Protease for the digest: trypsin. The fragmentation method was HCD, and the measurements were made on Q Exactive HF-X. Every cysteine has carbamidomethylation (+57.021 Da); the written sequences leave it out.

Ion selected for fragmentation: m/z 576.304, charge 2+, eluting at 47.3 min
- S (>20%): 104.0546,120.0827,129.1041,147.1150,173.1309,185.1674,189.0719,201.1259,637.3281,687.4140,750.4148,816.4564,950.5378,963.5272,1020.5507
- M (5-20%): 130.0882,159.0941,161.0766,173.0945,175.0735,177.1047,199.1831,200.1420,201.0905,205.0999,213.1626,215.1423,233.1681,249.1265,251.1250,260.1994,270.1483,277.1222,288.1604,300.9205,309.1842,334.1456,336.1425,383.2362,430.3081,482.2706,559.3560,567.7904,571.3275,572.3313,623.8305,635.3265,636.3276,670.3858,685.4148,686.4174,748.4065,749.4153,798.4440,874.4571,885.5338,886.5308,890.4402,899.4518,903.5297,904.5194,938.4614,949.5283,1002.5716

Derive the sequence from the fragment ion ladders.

A precursor at m/z 576.304 with charge 2+ means a neutral mass of 1150.593 Da.

The y-ion series, read from the C-terminus, with a start of 19.018 (water plus a proton):
y1 147.1150: +128.0972 = K
y2 260.1994: +113.0844 = L/I
y4 430.3081: +170.1087 = a gap that could be A + V, or G + L/I
y5 559.3560: +129.0479 = E
y6 687.4140: +128.0580 = Q
y7 816.4564: +129.0424 = E
y8 963.5272: +147.0708 = F
y9 1020.5507: +57.0235 = G
How far from the last y ion to MH+? 131.05 = M

b ladder (N-terminus first), start = proton (1.007):
b2 189.0719: +188.0646 = a gap that could be G + M, or S + T
b3 336.1425: +147.0706 = F

Putting the steps together: MGFEQE{170.1087}LK. This is not a full sequence. Mass does not tell L from I, so L stands for either.

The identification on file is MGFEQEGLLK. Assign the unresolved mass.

Gap 170.1087 -> GL (170.106)
Its calculated mass is 1150.569 Da, and the precursor gives 1150.593.

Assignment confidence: 90%
Matched peaks: 104.0546 -> imm(M), 120.0827 -> imm(F), 129.1041 -> y1-H2O, 130.0882 -> y1-NH3, 147.1150 -> y1, 161.0766 -> a2, 177.1047 -> int. GF-CO, 189.0719 -> b2, 205.0999 -> int. GF, 249.1265 -> int. FE-CO, 260.1994 -> y2, 277.1222 -> int. FE, 334.1456 -> int. GFE, 336.1425 -> b3, 430.3081 -> y4, 482.2706 -> y8++, 559.3560 -> y5, 567.7904 -> precursor-NH3++, 670.3858 -> y6-NH3, 687.4140 -> y6, 798.4440 -> y7-H2O, 816.4564 -> y7, 963.5272 -> y8, 1020.5507 -> y9